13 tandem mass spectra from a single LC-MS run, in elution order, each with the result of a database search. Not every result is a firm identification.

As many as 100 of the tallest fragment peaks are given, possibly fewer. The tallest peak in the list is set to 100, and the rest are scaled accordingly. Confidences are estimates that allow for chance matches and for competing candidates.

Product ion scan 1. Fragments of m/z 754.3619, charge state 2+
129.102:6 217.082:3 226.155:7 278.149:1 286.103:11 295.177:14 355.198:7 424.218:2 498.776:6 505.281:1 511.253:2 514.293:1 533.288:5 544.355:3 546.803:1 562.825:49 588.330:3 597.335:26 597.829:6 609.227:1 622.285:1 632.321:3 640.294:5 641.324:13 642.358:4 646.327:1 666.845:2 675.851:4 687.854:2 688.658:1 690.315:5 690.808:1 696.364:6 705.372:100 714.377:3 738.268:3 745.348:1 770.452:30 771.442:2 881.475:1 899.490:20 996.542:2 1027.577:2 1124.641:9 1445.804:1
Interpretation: SES[Phospho]PKEPEQLRK, 0.99
Modified residues: phosphorylation on S3
Elemental formula: C60H103N18O25P
Intensity explained: 77%
Cleavages seen: 6 of 11
Observed mass: 1506.709 Da
Identified fragments: 129.102 = y1-H2O, 217.082 = b2, 226.155 = internal PK, 286.103 = b3-H3PO4, 355.198 = internal PKE, 511.253 = b5-H3PO4, 514.293 = y8++, 544.355 = y4, 562.825 = y9++, 597.335 = y10-H3PO4++, 609.227 = b5, 632.321 = b11-H3PO4++, 640.294 = b6-H3PO4, 646.327 = y10++, 705.372 = precursor-H3PO4++, 738.268 = b6, 745.348 = precursor-H2O++, 770.452 = y6, 881.475 = y7-H2O, 899.490 = y7, 1027.577 = y8, 1124.641 = y9

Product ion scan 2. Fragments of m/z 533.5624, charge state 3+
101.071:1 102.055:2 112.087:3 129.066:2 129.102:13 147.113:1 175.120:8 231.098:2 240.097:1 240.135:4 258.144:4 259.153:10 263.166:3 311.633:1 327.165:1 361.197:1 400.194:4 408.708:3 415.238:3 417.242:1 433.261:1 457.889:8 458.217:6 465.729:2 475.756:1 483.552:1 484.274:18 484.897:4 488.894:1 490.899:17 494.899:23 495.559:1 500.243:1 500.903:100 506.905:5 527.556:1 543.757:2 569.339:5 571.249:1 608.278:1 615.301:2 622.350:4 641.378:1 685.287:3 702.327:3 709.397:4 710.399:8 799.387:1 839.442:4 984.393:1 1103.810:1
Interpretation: ERESS[Phospho]NPSDRWR, 0.90; or ERES[Phospho]SNPSDRWR, 0.10
Modified residues: phosphorylation on S5
Elemental formula: C61H96N23O26P
Intensity explained: 50%
Cleavages seen: 5 of 11
Taxon: Homo sapiens
Observed mass: 1597.665 Da
Identified fragments (top candidate): 102.055 = a1, 112.087 = immonium R-NH3, 175.120 = y1, 259.153 = y3++, 361.197 = y2, 400.194 = y6-NH3++, 408.708 = y6++, 465.729 = y7++, 500.243 = y8-H3PO4++, 500.903 = precursor-H3PO4+++, 527.556 = precursor-H2O+++, 543.757 = y9-H3PO4++, 571.249 = b5-H3PO4, 608.278 = y10-H3PO4++, 615.301 = y4-NH3, 685.287 = b6-H3PO4, 702.327 = y5-NH3, 799.387 = y6-NH3, 984.393 = b9-H3PO4

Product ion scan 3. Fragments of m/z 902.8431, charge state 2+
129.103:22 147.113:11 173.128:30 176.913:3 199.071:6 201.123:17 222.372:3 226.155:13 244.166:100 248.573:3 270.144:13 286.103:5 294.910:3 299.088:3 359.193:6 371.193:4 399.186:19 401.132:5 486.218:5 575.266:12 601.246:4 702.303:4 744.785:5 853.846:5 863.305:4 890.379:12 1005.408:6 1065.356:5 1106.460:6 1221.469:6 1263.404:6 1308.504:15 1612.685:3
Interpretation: SLS[Phospho]ESDTDSNNSEDPK, 0.95
Modified residues: phosphorylation on S3
Elemental formula: C66H106N19O38P
Intensity explained: 84%
Cleavages seen: 10 of 15
Taxon: Homo sapiens
Observed mass: 1803.672 Da
Identified fragments: 129.103 = y1-H2O, 147.113 = y1, 173.128 = a2, 201.123 = b2, 226.155 = y2-H2O, 244.166 = y2, 270.144 = b3-H3PO4, 359.193 = y3, 399.186 = b4-H3PO4, 486.218 = b5-H3PO4, 575.266 = y5, 601.246 = b6-H3PO4, 702.303 = b7-H3PO4, 853.846 = precursor-H3PO4++, 890.379 = y8, 1005.408 = y9, 1106.460 = y10, 1221.469 = y11, 1308.504 = y12

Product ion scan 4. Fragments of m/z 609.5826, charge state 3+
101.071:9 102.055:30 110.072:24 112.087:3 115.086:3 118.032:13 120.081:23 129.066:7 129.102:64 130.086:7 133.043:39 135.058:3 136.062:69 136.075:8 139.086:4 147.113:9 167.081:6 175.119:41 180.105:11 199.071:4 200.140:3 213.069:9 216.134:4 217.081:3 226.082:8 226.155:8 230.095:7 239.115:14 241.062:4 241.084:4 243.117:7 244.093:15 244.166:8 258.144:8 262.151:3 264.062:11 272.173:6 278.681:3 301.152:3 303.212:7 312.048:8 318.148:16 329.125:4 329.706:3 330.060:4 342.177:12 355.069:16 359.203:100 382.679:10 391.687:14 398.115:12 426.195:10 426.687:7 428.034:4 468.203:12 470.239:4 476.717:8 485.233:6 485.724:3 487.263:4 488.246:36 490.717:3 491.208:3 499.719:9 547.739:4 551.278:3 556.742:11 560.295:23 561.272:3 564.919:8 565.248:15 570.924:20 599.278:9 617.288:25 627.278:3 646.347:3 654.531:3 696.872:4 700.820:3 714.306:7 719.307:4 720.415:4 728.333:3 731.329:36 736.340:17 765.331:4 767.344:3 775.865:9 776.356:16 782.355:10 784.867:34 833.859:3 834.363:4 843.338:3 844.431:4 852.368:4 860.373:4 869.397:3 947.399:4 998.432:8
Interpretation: C[Carbamidomethyl]PARLS[Phospho]DSENEEPSR, 0.98
Modified residues: carbamidomethylation on C1 and phosphorylation on S6
Elemental formula: C68H112N23O32PS
Intensity explained: 48%
Cleavages seen: 11 of 14
Taxon: Homo sapiens
Observed mass: 1825.726 Da
Identified fragments: 102.055 = immonium E, 112.087 = immonium R-NH3, 133.043 = a1, 175.119 = y1, 180.105 = y3++, 199.071 = internal SE-H2O, 217.081 = internal SE, 226.082 = internal EN-H2O, 230.095 = a2, 243.117 = b4++, 244.093 = internal EN, 262.151 = y2, 329.125 = b3, 342.177 = y3-NH3, 359.203 = y3, 391.687 = b7-H3PO4++, 468.203 = b4-NH3, 470.239 = y4-H2O, 485.233 = b4, 488.246 = y4, 499.719 = b9-H3PO4++, 556.742 = b10-H3PO4++, 599.278 = y5-H2O, 617.288 = y5, 700.820 = y12-H3PO4++, 714.306 = y6-NH3, 731.329 = y6, 736.340 = y13-H3PO4++, 782.355 = b7-H3PO4, 784.867 = y14-H3PO4++, 833.859 = y14++, 834.363 = y14++ isotope, 843.338 = y7-NH3, 860.373 = y7, 869.397 = b8-H3PO4, 947.399 = y8, 998.432 = b9-H3PO4

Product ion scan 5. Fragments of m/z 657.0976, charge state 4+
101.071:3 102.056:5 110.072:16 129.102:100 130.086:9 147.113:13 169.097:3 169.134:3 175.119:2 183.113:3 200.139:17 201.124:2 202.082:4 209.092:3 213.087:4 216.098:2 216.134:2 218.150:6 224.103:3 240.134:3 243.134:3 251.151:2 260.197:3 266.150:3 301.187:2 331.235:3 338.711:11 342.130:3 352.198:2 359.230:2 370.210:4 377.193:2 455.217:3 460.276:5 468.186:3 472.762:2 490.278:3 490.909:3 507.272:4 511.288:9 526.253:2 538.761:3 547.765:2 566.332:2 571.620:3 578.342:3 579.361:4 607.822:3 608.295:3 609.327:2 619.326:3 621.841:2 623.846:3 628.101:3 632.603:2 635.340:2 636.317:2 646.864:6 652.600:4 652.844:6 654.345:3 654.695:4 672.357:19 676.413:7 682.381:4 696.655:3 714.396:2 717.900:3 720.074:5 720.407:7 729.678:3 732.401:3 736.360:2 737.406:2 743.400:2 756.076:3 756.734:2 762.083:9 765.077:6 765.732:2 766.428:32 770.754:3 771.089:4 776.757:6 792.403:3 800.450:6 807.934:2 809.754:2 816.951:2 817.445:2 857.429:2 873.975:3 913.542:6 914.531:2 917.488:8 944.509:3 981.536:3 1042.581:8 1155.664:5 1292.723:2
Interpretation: AKTS[Phospho]PVKSNTPAAHLEIKPDELAK, 0.98
Modified residues: phosphorylation on S4
Elemental formula: C112H190N31O39P
Intensity explained: 74%
Cleavages seen: 20 of 23
Taxon: Homo sapiens
Observed mass: 2624.361 Da
Identified fragments: 102.056 = immonium E, 110.072 = immonium H, 129.102 = y1-H2O, 130.086 = y1-NH3, 147.113 = y1, 169.097 = internal PA, 183.113 = b2-NH3, 200.139 = b2, 201.124 = y2-NH3, 202.082 = internal SN, 213.087 = internal PD, 216.098 = internal NT, 216.134 = internal KS, 218.150 = y2, 240.134 = internal PAA, 243.134 = internal LE, 251.151 = internal HL, 301.187 = b3, 331.235 = y3, 342.130 = internal PDE, 370.210 = b4-H3PO4, 377.193 = internal PAAH, 455.217 = internal PDEL, 460.276 = y4, 468.186 = b4, 490.278 = internal PAAHL, 490.909 = b14+++, 511.288 = y14+++, 526.253 = internal PDELA, 538.761 = b10-H2O++, 547.765 = b10++, 566.332 = b6-H3PO4, 571.620 = b16+++, 632.603 = precursor-H3PO4++++, 646.864 = y11++, 652.600 = precursor-H2O++++, 652.844 = precursor-NH3++++, 654.345 = y6-H2O, 654.695 = y18+++, 672.357 = y6, 682.381 = y12++, 717.900 = y13++, 720.074 = y20+++, 720.407 = y20+++ isotope, 766.428 = y14++, 792.403 = b7, 800.450 = y7, 807.934 = b16-H3PO4++, 816.951 = y15++, 817.445 = y15++ isotope, 873.975 = y16++, 913.542 = y8, 917.488 = y17++, 981.536 = y18++, 1042.581 = y9, 1155.664 = y10, 1292.723 = y11

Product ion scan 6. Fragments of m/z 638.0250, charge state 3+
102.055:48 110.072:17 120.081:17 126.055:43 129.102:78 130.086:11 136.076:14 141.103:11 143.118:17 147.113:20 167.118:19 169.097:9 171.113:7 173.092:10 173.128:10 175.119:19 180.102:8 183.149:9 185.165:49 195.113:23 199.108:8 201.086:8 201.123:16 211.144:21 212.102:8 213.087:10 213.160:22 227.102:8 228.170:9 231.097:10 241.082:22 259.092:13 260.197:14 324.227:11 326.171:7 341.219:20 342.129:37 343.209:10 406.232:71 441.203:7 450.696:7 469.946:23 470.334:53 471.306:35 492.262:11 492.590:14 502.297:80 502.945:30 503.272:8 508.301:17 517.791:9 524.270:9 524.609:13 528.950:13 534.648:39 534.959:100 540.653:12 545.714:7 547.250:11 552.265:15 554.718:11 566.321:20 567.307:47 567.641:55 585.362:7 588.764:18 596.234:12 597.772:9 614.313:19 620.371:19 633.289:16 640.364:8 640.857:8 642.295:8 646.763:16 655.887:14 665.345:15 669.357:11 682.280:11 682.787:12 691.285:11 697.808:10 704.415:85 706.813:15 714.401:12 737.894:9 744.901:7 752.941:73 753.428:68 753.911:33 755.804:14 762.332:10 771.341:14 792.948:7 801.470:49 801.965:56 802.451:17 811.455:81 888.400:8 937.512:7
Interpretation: VLPPPAGYVPIRT[Phospho]PARK, 0.99
Modified residues: phosphorylation on T13
Elemental formula: C86H143N24O23P
Intensity explained: 33%
Cleavages seen: 5 of 16
Taxon: Homo sapiens
Observed mass: 1911.053 Da
Identified fragments: 129.102 = y1-H2O, 130.086 = y1-NH3, 136.076 = immonium Y, 147.113 = y1, 185.165 = a2, 213.160 = b2, 471.306 = y4, 534.959 = y14+++, 567.307 = y15+++, 567.641 = y15+++ isotope, 620.371 = y11-H3PO4++, 655.887 = y12-H3PO4++, 669.357 = y11++, 704.415 = y13-H3PO4++, 752.941 = y14-H3PO4++, 801.470 = y15-H3PO4++, 801.965 = y15-H3PO4++ isotope

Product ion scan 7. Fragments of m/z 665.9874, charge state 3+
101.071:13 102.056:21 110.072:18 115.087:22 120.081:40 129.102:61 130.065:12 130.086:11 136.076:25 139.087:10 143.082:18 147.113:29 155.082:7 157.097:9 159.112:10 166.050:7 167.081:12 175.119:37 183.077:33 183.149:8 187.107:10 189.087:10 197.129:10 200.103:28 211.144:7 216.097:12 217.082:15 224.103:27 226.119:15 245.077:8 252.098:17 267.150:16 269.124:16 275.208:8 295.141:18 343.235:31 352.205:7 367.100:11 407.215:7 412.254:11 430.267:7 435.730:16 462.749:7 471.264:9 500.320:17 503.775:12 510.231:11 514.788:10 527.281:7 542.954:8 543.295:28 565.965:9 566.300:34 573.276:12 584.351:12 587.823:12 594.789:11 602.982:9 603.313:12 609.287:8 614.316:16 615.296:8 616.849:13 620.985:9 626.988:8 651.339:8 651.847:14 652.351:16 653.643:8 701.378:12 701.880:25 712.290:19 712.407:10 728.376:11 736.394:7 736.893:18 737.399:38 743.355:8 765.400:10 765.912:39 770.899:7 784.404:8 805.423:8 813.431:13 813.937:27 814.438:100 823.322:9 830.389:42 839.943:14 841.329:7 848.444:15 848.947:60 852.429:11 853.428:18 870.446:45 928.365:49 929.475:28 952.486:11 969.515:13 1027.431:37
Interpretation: AALKEWNGVVSESDS[Phospho]PVK, 0.95
Modified residues: phosphorylation on S15
Elemental formula: C84H135N22O32P
Intensity explained: 31%
Cleavages seen: 10 of 17
Taxon: Homo sapiens
Observed mass: 1994.940 Da
Identified fragments: 102.056 = immonium E, 115.087 = a2, 129.102 = y1-H2O, 130.086 = y1-NH3, 143.082 = b2, 147.113 = y1, 343.235 = y3, 407.215 = b7++, 412.254 = y4-H3PO4, 435.730 = b8++, 510.231 = y4, 527.281 = y5-H3PO4, 614.316 = y6-H3PO4, 712.290 = y6, 743.355 = y7-H3PO4, 813.431 = b7, 823.322 = y7-H2O, 830.389 = y8-H3PO4, 841.329 = y7, 852.429 = b8-H2O, 853.428 = b8-NH3, 870.446 = b8, 928.365 = y8, 952.486 = b9-NH3, 969.515 = b9, 1027.431 = y9

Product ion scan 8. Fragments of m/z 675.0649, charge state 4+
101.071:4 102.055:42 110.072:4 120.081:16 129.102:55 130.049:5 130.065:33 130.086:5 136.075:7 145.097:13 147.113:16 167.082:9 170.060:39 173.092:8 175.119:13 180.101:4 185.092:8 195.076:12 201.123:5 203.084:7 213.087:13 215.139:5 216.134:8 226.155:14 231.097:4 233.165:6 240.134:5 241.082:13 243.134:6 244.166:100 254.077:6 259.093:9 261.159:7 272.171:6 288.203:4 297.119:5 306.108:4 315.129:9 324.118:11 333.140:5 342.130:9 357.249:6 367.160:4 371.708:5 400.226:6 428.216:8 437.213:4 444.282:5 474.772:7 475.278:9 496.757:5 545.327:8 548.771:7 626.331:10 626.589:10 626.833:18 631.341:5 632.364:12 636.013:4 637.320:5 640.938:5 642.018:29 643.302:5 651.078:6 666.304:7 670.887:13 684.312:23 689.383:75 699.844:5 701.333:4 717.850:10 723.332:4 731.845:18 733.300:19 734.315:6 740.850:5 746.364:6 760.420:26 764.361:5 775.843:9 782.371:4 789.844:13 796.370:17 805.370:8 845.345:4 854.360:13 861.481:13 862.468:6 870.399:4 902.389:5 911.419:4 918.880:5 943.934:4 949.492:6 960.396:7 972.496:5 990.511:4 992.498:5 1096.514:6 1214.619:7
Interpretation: KSFSKEELM[Oxidation]S[Phospho]SDLEETAGSTSIPK, 0.65; or KSFSKEELM[Oxidation]SS[Phospho]DLEETAGSTSIPK, 0.25
Taxon: Homo sapiens
Observed mass: 2696.230 Da
Identified fragments (top candidate): 102.055 = immonium E, 120.081 = immonium F, 129.102 = y1-H2O, 130.086 = y1-NH3, 147.113 = y1, 216.134 = b2, 226.155 = y2-H2O, 244.166 = y2, 333.140 = internal GSTS, 357.249 = y3, 371.708 = y8-H2O++, 444.282 = y4, 545.327 = y5, 548.771 = b9++, 632.364 = y6, 684.312 = b12-H3PO4++, 689.383 = y7, 717.850 = y14++, 733.300 = b12++, 740.850 = b13-H3PO4++, 760.420 = y8, 789.844 = b13++, 805.370 = b14-H3PO4++, 845.345 = b14-H2O++, 854.360 = b14++, 861.481 = y9, 918.880 = b15++, 949.492 = b8, 960.396 = b16-H2O++, 972.496 = y10-H2O, 990.511 = y10, 1214.619 = y12-H2O

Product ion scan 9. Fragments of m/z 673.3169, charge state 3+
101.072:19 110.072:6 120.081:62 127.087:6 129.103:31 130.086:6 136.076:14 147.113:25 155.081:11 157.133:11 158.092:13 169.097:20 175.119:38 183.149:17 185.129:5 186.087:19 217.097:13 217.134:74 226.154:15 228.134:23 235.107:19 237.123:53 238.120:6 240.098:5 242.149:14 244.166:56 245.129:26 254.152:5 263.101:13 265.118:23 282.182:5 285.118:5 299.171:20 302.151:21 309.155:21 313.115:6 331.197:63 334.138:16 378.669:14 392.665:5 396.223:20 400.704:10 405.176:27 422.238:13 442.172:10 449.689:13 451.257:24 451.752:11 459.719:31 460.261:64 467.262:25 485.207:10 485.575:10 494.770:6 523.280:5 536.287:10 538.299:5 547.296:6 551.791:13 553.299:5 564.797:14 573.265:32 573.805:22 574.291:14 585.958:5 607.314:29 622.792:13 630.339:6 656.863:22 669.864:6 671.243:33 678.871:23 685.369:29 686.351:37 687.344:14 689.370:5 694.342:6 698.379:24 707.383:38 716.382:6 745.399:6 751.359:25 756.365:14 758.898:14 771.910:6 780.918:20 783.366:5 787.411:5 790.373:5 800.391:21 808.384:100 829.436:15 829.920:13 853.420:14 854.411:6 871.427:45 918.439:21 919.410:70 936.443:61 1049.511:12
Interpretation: TYS[Phospho]APAINAIQGGSFESPK, 0.90; or T[Phospho]YSAPAINAIQGGSFESPK, 0.05
Modified residues: phosphorylation on S3
Elemental formula: C86H133N22O32P
Intensity explained: 57%
Cleavages seen: 10 of 18
Taxon: Homo sapiens
Observed mass: 2016.929 Da
Identified fragments (top candidate): 101.072 = immonium Q, 120.081 = immonium F, 129.103 = y1-H2O, 130.086 = y1-NH3, 136.076 = immonium Y, 147.113 = y1, 157.133 = internal AI-CO, 158.092 = internal NA-CO, 169.097 = internal AP, 185.129 = internal AI, 186.087 = internal NA, 217.097 = internal SF-H2O, 226.154 = y2-H2O, 228.134 = internal IN, 235.107 = internal SF, 237.123 = a2, 242.149 = internal IQ, 244.166 = y2, 265.118 = b2, 282.182 = internal PAI, 299.171 = internal AIN, 331.197 = y3, 334.138 = b3-H3PO4, 396.223 = internal PAIN, 405.176 = b4-H3PO4, 459.719 = y9-H2O++, 467.262 = internal PAINA, 573.265 = b6-H3PO4, 607.314 = y5, 671.243 = b6, 686.351 = b7-H3PO4, 694.342 = y6, 751.359 = y7, 790.373 = y8-H2O, 800.391 = b8-H3PO4, 808.384 = y8, 871.427 = b9-H3PO4, 918.439 = y9-H2O, 919.410 = y9-NH3, 936.443 = y9

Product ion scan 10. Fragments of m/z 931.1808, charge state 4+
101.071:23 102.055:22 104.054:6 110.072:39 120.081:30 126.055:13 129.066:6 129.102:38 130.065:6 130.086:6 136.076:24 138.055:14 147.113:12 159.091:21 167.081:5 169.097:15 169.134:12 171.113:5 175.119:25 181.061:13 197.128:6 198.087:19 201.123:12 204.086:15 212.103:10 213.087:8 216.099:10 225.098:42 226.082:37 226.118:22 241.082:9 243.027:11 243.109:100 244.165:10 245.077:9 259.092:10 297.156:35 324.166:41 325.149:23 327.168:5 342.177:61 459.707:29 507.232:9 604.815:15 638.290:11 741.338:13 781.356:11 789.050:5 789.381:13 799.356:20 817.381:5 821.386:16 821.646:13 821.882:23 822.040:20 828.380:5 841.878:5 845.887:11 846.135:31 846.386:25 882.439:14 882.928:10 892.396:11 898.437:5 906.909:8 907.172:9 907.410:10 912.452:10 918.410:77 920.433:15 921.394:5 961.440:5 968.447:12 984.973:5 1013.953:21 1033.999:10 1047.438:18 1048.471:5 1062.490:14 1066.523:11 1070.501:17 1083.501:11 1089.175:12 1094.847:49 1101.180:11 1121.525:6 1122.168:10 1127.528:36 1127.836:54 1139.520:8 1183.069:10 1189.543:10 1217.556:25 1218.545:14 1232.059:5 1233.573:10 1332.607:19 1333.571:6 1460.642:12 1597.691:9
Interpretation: QNVPPWGS[Phospho]GVELTHLGSWVHQDGLEPC[Carbamidomethyl]QEQTR, 0.85; or something else, 0.15
Modified residues: phosphorylation on S8 and carbamidomethylation on C27
Elemental formula: C158H238N47O54PS
Intensity explained: 48%
Cleavages seen: 13 of 31
Taxon: Homo sapiens
Observed mass: 3720.694 Da
Identified fragments: 101.071 = a1, 102.055 = immonium E, 110.072 = immonium H, 159.091 = immonium W, 169.134 = internal VP-CO, 171.113 = internal LG, 175.119 = y1, 197.128 = internal VP, 225.098 = b2-H2O, 226.082 = b2-NH3, 243.109 = b2, 324.166 = b3-H2O, 325.149 = b3-NH3, 342.177 = b3, 459.707 = y7++, 799.356 = y13++, 845.887 = y29++++, 846.135 = y29++++ isotope, 846.386 = y29++++ 2nd isotope, 918.410 = y7, 920.433 = b17++, 1013.953 = y17++, 1047.438 = y8, 1070.501 = y18++, 1127.528 = y29+++, 1189.543 = y20++, 1217.556 = y10, 1332.607 = y11, 1460.642 = y12, 1597.691 = y13

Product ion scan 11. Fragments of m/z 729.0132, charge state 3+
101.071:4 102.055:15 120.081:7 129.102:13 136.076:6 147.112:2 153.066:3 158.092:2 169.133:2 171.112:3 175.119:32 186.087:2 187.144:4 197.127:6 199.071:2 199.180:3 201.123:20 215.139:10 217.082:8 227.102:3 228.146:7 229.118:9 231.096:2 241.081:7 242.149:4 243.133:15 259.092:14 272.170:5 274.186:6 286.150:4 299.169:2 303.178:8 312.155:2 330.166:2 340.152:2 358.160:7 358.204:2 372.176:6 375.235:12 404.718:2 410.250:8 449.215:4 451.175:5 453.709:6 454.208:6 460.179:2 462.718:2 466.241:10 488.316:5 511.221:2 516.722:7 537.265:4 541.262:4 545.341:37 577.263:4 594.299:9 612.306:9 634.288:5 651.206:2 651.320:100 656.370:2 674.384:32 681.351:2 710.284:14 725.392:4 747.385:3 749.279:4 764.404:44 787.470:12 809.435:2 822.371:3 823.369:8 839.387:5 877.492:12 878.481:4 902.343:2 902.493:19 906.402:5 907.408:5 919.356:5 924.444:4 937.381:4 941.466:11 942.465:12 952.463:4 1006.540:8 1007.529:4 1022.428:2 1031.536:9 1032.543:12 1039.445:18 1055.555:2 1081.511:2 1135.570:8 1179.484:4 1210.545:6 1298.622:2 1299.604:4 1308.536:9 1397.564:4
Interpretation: [Acetyl]-AKS[Phospho]PENSTLEEILGQYQR, 0.70; or [Acetyl]-AKSPENS[Phospho]TLEEILGQYQR, 0.20; or [Acetyl]-AKSPENST[Phospho]LEEILGQYQR, 0.05
Taxon: Homo sapiens
Observed mass: 2184.018 Da
Identified fragments (top candidate): 101.071 = immonium Q, 102.055 = immonium E, 136.076 = immonium Y, 158.092 = y1-NH3, 171.112 = internal LG, 175.119 = y1, 186.087 = internal GQ, 187.144 = internal TL-CO, 197.127 = internal TL-H2O, 215.139 = internal TL, 227.102 = internal PE, 231.096 = internal EE-CO, 241.081 = internal EE-H2O, 242.149 = b2, 243.133 = internal LE, 259.092 = internal EE, 286.150 = y2-NH3, 299.169 = internal LGQ, 303.178 = y2, 372.176 = internal LEE, 449.215 = y3-NH3, 460.179 = b8-H2O++, 466.241 = y3, 516.722 = b9-H2O++, 537.265 = b5-H3PO4, 541.262 = b10-H3PO4++, 594.299 = y4, 634.288 = y5-NH3, 651.320 = y5, 747.385 = y6-NH3, 749.279 = b6, 764.404 = y6, 839.387 = b8-H3PO4, 877.492 = y7, 919.356 = b8-H2O, 952.463 = b9-H3PO4, 1006.540 = y8, 1081.511 = b10-H3PO4, 1135.570 = y9, 1179.484 = b10, 1210.545 = b11-H3PO4, 1308.536 = b11

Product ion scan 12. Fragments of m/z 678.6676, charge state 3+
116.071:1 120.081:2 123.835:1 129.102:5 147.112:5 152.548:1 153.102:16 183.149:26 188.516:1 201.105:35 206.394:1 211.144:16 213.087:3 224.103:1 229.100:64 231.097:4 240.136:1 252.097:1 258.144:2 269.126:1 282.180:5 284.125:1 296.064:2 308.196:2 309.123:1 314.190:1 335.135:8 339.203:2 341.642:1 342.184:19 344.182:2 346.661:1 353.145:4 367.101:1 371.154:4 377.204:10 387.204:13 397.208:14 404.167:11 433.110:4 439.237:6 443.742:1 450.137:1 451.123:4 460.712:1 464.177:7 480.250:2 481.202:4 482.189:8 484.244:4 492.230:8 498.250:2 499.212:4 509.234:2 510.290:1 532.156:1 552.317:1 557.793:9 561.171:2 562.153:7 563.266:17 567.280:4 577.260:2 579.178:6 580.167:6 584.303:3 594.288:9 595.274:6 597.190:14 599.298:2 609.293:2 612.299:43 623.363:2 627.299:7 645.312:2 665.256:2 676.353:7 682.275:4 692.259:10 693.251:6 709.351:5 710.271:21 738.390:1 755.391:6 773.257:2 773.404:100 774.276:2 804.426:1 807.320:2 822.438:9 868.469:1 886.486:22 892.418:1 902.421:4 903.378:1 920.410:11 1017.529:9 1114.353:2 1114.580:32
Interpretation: QS[Phospho]ATEIPLPMLPLADTEK, 0.98
Modified residues: phosphorylation on S2
Elemental formula: C86H145N20O32PS
Intensity explained: 80%
Cleavages seen: 14 of 17
Taxon: Homo sapiens
Observed mass: 2032.981 Da
Identified fragments: 129.102 = y1-H2O, 147.112 = y1, 183.149 = internal IP-CO, 201.105 = internal PM-CO, 211.144 = internal IP, 213.087 = internal TE-H2O, 229.100 = internal PM, 231.097 = internal TE, 258.144 = y2-H2O, 269.126 = b3-H3PO4, 282.180 = internal PLA, 296.064 = b2, 308.196 = internal PLP, 342.184 = internal LPM, 344.182 = internal TEI, 367.101 = b3, 377.204 = y3, 387.204 = y7++, 397.208 = internal PLAD, 439.237 = internal PLPM, 443.742 = y8++, 450.137 = b4-H2O, 451.123 = b4-NH3, 492.230 = y4, 499.212 = b5-H3PO4, 552.317 = internal PLPML, 557.793 = y10++, 563.266 = y5, 579.178 = b5-H2O, 580.167 = b5-NH3, 597.190 = b5, 612.299 = b6-H3PO4, 627.299 = internal PLADTE, 676.353 = y6, 682.275 = a6, 692.259 = b6-H2O, 693.251 = b6-NH3, 709.351 = b7-H3PO4, 710.271 = b6, 755.391 = y7-H2O, 773.404 = y7, 807.320 = b7, 822.438 = b8-H3PO4, 868.469 = y8-H2O, 886.486 = y8, 892.418 = a8, 903.378 = b8-NH3, 920.410 = b8, 1017.529 = y9, 1114.580 = y10

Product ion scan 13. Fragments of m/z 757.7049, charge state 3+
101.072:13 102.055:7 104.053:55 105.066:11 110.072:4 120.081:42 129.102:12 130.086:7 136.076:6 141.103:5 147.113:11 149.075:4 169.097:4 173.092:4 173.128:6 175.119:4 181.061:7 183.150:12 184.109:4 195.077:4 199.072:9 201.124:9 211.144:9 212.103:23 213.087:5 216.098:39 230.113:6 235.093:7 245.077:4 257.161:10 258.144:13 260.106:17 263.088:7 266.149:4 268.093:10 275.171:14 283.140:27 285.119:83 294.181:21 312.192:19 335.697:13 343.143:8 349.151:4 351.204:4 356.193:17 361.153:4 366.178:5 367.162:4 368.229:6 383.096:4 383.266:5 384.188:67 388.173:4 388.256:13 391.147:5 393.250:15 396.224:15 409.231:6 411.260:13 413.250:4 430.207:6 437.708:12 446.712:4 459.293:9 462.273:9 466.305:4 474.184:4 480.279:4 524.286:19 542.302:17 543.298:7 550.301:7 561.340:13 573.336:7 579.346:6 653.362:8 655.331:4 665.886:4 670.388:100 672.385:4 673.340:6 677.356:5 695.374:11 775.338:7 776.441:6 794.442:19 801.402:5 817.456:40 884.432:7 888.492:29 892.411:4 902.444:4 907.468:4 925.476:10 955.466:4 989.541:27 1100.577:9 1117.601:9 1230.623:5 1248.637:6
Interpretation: SQS[Phospho]VPLTVMMQTAFPNALQK, 0.95
Modified residues: phosphorylation on S3
Elemental formula: C96H160N25O32PS2
Intensity explained: 79%
Cleavages seen: 14 of 19
Taxon: Homo sapiens
Observed mass: 2270.093 Da
Identified fragments: 101.072 = immonium Q, 104.053 = immonium M, 120.081 = immonium F, 129.102 = y1-H2O, 130.086 = y1-NH3, 147.113 = y1, 173.092 = internal TA, 173.128 = internal TV-CO, 183.150 = internal PL-CO, 184.109 = internal PN-CO, 199.072 = b2-NH3, 201.124 = internal TV, 211.144 = internal PL, 212.103 = internal PN, 216.098 = b2, 230.113 = internal QT, 235.093 = internal MM-CO, 257.161 = y2-H2O, 258.144 = y2-NH3, 260.106 = internal MQ, 263.088 = internal MM, 275.171 = y2, 283.140 = internal PNA, 285.119 = b3-H3PO4, 294.181 = internal PLT-H2O, 312.192 = internal PLT, 335.697 = y6++, 343.143 = internal MQT-H2O, 361.153 = internal MQT, 383.096 = b3, 384.188 = b4-H3PO4, 388.256 = y3, 391.147 = internal MMQ, 396.224 = internal PNAL, 409.231 = y7++, 411.260 = internal VPLT, 430.207 = internal AFPN, 459.293 = y4, 524.286 = internal PNALQ, 542.302 = internal PLTVM, 550.301 = y10-H2O++, 573.336 = y5, 653.362 = y6-NH3, 670.388 = y6, 673.340 = internal PLTVMM, 695.374 = b7-H3PO4, 775.338 = b7-H2O, 794.442 = b8-H3PO4, 817.456 = y7, 888.492 = y8, 892.411 = b8, 925.476 = b9-H3PO4, 989.541 = y9, 1100.577 = y10-NH3, 1117.601 = y10, 1230.623 = y11-H2O, 1248.637 = y11

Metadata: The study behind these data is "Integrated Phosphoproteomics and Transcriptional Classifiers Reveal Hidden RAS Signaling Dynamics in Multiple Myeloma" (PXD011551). The origin of the sample is Homo sapiens. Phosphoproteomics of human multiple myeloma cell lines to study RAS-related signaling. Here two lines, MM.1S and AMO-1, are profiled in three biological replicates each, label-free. Sample conditions: health: multiple myeloma; strain: MM.1S; extract: phosphopeptide enrichment (Fe3+-IMAC). The peptides come from proteins digested with trypsin. Fragmentation: HCD; instrument: Q Exactive Plus.